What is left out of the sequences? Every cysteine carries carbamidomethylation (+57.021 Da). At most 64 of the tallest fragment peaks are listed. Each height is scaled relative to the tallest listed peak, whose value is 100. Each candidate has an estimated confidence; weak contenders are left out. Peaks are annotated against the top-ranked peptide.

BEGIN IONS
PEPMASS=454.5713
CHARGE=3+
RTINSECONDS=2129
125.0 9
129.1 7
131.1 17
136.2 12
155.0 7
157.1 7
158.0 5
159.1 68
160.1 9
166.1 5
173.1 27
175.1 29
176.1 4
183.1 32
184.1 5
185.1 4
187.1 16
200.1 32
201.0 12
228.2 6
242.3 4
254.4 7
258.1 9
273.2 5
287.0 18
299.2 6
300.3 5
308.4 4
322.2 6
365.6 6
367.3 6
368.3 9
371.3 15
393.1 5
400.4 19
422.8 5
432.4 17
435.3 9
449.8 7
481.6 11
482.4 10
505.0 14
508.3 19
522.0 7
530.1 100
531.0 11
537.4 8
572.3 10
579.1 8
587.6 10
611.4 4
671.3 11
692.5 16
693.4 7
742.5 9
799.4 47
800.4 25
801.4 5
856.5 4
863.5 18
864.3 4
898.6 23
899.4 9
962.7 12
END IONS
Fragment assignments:
| m/z | ion |
|---|---|
| 136.2 | immonium Y |
| 157.1 | y1-H2O |
| 173.1 | a2 |
| 175.1 | y1 |
| 183.1 | b2-H2O |
| 287.0 | y4^2 |
| 322.2 | y2 |
| 368.3 | y5^2 |
| 400.4 | b4 |
| 432.4 | y7^2 |
| 435.3 | y3 |
| 572.3 | y4 |
| 863.5 | y7 |
| 864.3 | y7+i |
| 962.7 | y8 |
Peptide: LSAQVGAYHLM(+15.99)R (0.99)
Modifications: oxidation on M11
Elemental formula: C59H96N18O17S
Theoretical neutral mass: 1360.6922 Da
Precursor error: -0.1 ppm
Explained intensity: 26%
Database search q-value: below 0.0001
Precursor neutral mass: 1360.692 Da

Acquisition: The sample was obtained from Mycolicibacterium smegmatis. Sample details: material: whole cells; medium: Middlebrook 7H9; time: mid-exponential phase (OD600 0.8); genotype: nagA deletion mutant. The digest was prepared with trypsin. Instrument | Orbitrap Fusion. Fragment masses are of low resolution, good to about 0.5 m/z.